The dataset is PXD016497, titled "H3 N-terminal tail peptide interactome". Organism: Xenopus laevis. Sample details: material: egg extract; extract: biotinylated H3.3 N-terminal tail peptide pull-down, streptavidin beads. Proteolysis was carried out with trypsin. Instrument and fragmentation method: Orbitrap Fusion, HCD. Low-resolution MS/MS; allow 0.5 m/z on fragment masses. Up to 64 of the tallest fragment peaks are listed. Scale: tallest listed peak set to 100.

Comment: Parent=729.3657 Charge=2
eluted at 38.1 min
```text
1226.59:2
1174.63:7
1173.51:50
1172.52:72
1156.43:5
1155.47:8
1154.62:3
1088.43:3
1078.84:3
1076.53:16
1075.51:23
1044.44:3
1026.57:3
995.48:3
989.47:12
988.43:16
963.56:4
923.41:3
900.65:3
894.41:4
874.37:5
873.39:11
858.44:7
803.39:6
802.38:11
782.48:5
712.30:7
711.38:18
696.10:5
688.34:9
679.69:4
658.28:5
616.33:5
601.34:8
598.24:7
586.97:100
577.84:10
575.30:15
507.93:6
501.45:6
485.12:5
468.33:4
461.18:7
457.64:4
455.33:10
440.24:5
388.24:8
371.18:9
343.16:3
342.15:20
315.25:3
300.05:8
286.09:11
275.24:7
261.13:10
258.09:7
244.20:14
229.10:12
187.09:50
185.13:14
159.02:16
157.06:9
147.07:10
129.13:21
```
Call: DAVPSDANLNSINK
Conf.: 99%
Mods: none | Monoisotopic mass: 1456.7158 Da | Mass error: +0.7 ppm | Matched intensity: 66% | Protein's organism: Xenopus laevis | Measured neutral mass: 1456.717 Da | Order not shown by the fragments: D1-A2, S11-I12
Assigned peaks:
129.13 → y1-H2O
147.07 → y1
159.02 → a2
187.09 → b2
258.09 → a3
261.13 → y2
286.09 → b3
461.18 → y4
575.30 → y5
577.84 → y11-H2O^2+
586.97 → y11^2+
688.34 → y6
802.38 → y7
803.39 → y7 M+1
873.39 → y8
874.37 → y8 M+1
988.43 → y9
989.47 → y9 M+1
1075.51 → y10
1076.53 → y10 M+1
1154.62 → y11-H2O
1155.47 → y11-NH3
1156.43 → y11-NH3 M+1
1172.52 → y11
1173.51 → y11 M+1